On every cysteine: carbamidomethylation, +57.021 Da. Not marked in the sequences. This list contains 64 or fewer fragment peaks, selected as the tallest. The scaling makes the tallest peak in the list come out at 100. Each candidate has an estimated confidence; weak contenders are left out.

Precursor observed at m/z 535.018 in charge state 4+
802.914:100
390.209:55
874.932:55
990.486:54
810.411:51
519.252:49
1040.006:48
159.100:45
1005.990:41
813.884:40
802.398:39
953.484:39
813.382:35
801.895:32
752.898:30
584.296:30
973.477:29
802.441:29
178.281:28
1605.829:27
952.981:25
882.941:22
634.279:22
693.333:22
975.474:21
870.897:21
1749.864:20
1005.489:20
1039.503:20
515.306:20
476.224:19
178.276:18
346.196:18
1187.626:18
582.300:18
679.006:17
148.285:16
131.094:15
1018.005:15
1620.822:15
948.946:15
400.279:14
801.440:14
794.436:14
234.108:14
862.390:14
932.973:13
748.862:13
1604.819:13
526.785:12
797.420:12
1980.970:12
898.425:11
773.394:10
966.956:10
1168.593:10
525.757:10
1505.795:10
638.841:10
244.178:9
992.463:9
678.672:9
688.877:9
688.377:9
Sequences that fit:
* SEREDEVLLVSSSRYPDR, 0.99
Mods: none | Molecular formula: C89H145N27O34 | Monoisotopic mass: 2136.0447 Da | Explained intensity: 50% | Bonds covered: 13 of 17 | Protein: Diphosphoinositol polyphosphate phosphohydrolase 3-alpha (Nudt10, P0C027) | Protein positions: 27-44 | Protein's organism: Mus musculus | Measured neutral mass: 2136.043 Da
Peak assignments:
802.914:100 c14^2+
390.209:55 c3
874.932:55 z15^2+
990.486:54 c17^2+
810.411:51 z14^2+
519.252:49 c4
1040.006:48 unassigned
159.100:45 z1
1005.990:41 unassigned
813.884:40 unassigned
802.398:39 unassigned
953.484:39 z16^2+ iso1
813.382:35 unassigned
801.895:32 unassigned
752.898:30 z13^2+
584.296:30 unassigned
973.477:29 unassigned
802.441:29 unassigned
178.281:28 unassigned
1605.829:27 unassigned
952.981:25 z16^2+
882.941:22 unassigned
634.279:22 c5
693.333:22 unassigned
975.474:21 c8
870.897:21 unassigned
1749.864:20 z15+1
1005.489:20 unassigned
1039.503:20 unassigned
515.306:20 unassigned
476.224:19 z8^2+
178.276:18 unassigned
346.196:18 unassigned
1187.626:18 c10
582.300:18 z10^2+
679.006:17 z17^3+ iso1
148.285:16 unassigned
131.094:15 unassigned
1018.005:15 unassigned
1620.822:15 z14+1
948.946:15 unassigned
400.279:14 unassigned
801.440:14 unassigned
794.436:14 unassigned
234.108:14 c2
862.390:14 c7
932.973:13 c16^2+
748.862:13 unassigned
1604.819:13 c14
526.785:12 unassigned
797.420:12 unassigned
1980.970:12 unassigned
898.425:11 unassigned
773.394:10 unassigned
966.956:10 unassigned
1168.593:10 unassigned
525.757:10 z9^2+
1505.795:10 z13+1
638.841:10 z11^2+
244.178:9 unassigned
992.463:9 unassigned
678.672:9 z17^3+
688.877:9 z12^2+ iso1
688.377:9 z12^2+

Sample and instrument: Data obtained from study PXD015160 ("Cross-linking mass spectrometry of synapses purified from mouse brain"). Origin (species): Mus musculus. Recorded for this sample: material: hippocampal synaptosomes; treatment: DSSO cross-linking. Protease used: trypsin. Fragmentation was carried out by ETD, with LTQ Orbitrap as the instrument.